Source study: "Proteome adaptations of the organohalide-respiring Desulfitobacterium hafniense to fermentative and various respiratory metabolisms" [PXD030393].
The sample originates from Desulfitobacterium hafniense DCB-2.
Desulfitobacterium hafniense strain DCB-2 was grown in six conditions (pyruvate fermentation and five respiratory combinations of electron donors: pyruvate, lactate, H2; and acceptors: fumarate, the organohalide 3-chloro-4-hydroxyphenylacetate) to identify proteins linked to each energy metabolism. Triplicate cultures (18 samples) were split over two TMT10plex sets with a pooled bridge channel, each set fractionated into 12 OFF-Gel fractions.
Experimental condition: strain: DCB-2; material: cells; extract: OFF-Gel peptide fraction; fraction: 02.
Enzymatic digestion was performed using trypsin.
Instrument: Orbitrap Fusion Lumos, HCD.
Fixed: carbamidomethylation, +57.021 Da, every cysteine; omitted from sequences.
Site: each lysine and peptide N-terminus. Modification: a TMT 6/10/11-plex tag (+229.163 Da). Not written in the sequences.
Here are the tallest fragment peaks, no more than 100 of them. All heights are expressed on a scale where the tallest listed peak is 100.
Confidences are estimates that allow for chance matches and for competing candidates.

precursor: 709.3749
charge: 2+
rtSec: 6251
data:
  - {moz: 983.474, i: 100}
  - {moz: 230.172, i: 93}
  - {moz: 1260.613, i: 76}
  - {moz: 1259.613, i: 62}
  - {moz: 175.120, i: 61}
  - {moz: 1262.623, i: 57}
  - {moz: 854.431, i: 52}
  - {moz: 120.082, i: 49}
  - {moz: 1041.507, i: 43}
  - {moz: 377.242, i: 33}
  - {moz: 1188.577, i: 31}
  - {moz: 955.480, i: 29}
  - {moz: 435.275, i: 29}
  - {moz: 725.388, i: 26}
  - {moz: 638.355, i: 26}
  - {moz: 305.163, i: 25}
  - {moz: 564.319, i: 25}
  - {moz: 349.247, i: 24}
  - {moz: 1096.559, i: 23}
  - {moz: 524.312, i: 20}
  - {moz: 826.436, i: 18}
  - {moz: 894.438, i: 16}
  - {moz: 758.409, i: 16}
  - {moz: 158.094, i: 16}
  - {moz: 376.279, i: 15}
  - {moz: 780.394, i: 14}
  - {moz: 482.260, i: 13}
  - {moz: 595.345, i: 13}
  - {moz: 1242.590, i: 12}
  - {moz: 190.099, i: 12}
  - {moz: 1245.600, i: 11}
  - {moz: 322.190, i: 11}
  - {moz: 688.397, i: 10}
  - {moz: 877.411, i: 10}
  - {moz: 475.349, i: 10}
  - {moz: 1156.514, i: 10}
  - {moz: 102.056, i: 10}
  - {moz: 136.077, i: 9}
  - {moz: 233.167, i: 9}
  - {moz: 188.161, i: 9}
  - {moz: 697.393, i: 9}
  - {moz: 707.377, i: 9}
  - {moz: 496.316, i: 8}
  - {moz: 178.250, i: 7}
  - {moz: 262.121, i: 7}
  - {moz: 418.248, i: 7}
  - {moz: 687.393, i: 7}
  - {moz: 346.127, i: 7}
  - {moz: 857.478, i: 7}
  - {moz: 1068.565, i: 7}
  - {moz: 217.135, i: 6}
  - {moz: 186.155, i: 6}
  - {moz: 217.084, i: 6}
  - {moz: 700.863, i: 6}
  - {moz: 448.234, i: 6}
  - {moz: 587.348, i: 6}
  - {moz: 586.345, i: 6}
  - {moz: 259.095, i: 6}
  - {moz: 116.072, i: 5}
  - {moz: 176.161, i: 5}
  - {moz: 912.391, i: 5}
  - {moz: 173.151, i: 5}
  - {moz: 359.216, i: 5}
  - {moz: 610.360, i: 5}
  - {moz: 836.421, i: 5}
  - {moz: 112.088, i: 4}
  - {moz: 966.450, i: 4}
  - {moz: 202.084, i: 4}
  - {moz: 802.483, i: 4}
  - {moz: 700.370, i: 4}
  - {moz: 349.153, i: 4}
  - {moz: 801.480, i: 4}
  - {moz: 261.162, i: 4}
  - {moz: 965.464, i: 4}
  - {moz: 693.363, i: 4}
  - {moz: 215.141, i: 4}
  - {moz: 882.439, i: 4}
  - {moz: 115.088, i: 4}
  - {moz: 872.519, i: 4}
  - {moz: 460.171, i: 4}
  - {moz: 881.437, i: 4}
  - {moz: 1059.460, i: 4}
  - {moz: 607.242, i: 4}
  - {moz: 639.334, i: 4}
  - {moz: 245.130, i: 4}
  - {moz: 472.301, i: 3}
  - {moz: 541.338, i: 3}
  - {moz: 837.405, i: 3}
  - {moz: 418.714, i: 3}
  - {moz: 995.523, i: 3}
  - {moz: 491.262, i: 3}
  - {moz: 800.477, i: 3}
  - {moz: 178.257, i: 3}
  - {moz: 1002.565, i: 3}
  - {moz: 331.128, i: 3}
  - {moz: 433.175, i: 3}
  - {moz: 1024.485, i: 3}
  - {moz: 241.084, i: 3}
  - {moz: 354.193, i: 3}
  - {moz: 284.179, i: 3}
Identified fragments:
  175.120 y1 +R
  322.190 y2 +F
  435.275 y3 +L
  564.319 y4 +E
  693.363 y5 +E
  780.394 y6 +S
  894.438 y7 +N
  1041.507 y8 +F
  377.242 b1 +F
  524.312 b2 +F
  638.355 b3 +N
  725.388 b4 +S
  854.431 b5 +E
  983.474 b6 +E
  1096.559 b7 +L
  158.094 y1-NH3
  305.163 y2-NH3
  418.248 y3-NH3
  877.411 y7-NH3
  1024.485 y8-NH3
  707.377 b4-H2O
  836.421 b5-H2O
  837.405 b5-NH3
  965.464 b6-H2O
  966.450 b6-NH3
  349.247 a1
  496.316 a2
  610.360 a3
  697.393 a4
  826.436 a5
  955.480 a6
  1068.565 a7
  700.370 parent-H2O^2
  700.863 parent-NH3^2
  202.084 int NS
  217.084 int SE
  233.167 int LF-CO
  241.084 int EE-H2O
  259.095 int EE
  261.162 int LF
  262.121 int FN
  331.128 int NSE
  346.127 int SEE
  349.153 int FNS
  460.171 int NSEE
  102.056 Imm-E
  112.088 Imm-R-NH3
  120.082 Imm-F
  230.172 intact tag
Top hit: FFNSEELFR (confidence 0.99)
PTMs: only the fixed ones
Matched intensity: 63%
Cleavages seen: 8 of 8
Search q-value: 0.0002
Taxon: Desulfitobacterium hafniense
Stretches of unproven order: none